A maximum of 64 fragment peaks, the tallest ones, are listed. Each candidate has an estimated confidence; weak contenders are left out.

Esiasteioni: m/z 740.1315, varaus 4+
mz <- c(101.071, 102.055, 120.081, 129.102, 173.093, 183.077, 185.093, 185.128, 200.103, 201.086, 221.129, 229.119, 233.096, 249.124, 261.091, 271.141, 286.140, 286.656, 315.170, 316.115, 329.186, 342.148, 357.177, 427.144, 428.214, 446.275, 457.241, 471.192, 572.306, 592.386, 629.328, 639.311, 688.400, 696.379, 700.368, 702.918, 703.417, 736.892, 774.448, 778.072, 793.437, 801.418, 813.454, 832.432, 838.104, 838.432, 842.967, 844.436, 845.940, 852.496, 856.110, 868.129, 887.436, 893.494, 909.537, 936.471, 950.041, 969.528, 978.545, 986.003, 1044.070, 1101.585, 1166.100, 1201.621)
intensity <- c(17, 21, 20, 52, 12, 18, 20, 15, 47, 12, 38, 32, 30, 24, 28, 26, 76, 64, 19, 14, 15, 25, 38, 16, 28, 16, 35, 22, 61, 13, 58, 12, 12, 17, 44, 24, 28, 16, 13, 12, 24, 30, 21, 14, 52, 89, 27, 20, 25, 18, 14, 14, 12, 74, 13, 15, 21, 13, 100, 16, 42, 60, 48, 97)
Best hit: GDLAAQAEDMGLTVIRQEELEELGKNK
Assignment confidence: 99%
Lower-ranked matches: none close
Mods: none
Molecular formula: C124H209N35O46S
Precursor error: +5.3 ppm
Bond coverage: 15 of 26
From protein: Large ribosomal subunit protein uL1 (rpl1, Q6M0L0)
Position in protein: 66-92
Taxon: Methanococcus maripaludis
Measured neutral mass: 2956.497 Da
Residues the ladder does not order: G1-L3, R16-E21, E22-L23, G24-K27
Identified fragments:
mz,ion
978.545,y17++
1201.621,y21++
286.140,b3+
893.494,y15++
1101.585,y19++
129.102,y1-H2O+
1166.100,y20++
1044.070,y18++
357.177,b4+
801.418,y21+++
428.214,b5+
842.967,y14++
271.141,int(AAQ)
793.437,y13++
950.041,y16++
102.055,imm. E
696.379,y18+++
101.071,imm. Q
736.892,y12++
446.275,y4+
329.186,a4+
316.115,int(AED)
969.528,y17-H2O++
688.400,y6+

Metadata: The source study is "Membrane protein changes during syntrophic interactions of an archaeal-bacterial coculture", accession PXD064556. Organisms in this study: Nitratidesulfovibrio vulgaris str. Hildenborough and Methanococcus maripaludis S2. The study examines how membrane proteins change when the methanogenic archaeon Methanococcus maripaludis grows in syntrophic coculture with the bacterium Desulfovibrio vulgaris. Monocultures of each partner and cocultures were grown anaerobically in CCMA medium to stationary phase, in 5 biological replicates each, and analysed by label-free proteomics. Sample conditions: treatment: monoculture; material: whole cells; medium: CCMA medium, anaerobic, 37 °C; time: stationary phase. The peptides come from proteins digested with trypsin. These are HCD spectra acquired on Orbitrap Exploris 480.